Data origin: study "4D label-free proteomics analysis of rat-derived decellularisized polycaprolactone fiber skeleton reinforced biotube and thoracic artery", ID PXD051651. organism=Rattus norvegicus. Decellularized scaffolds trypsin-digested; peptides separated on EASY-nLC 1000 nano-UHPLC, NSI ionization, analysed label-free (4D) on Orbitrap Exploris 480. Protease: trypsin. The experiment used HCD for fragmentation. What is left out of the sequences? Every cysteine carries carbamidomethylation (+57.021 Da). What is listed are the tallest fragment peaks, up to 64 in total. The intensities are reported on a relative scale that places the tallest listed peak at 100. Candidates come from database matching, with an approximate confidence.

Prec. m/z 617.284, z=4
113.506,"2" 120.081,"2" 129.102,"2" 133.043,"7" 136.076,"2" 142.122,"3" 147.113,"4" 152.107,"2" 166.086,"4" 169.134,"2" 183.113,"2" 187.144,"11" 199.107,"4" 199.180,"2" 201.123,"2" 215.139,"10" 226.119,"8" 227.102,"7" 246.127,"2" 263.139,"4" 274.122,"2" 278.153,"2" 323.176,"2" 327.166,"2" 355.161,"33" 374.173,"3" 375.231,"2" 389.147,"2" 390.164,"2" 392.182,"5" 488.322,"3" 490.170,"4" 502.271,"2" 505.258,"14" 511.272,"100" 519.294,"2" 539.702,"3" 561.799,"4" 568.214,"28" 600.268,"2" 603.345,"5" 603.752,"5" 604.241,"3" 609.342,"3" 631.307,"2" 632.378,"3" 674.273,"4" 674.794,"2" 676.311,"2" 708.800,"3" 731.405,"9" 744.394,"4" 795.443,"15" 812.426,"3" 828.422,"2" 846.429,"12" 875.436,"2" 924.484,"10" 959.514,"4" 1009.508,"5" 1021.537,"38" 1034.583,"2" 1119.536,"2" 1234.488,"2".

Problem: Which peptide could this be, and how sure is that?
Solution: HNCDHAEDVGVICLDGADLSLR
ID confidence: 99%

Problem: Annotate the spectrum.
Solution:
  375.231 y3
  488.322 y4
  603.345 y5
  731.405 y7
  846.429 y8
  959.514 y9
  1119.536 y10
  744.394 y14++
  490.170 b8++
  539.702 b9++
  568.214 b10++
  1234.488 b11
  828.422 y8-H2O
  133.043 immonium C(cam)

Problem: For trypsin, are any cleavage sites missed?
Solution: None present.

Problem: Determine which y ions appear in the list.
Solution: y3, y4, y5, y7, y8, y9, y10 and y14.

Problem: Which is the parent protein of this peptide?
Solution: Scavenger receptor cysteine-rich type 1 protein M130 (Cd163, A0A0G2JVY2), residues 245 to 266.

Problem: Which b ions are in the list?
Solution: b8, b9, b10 and b11.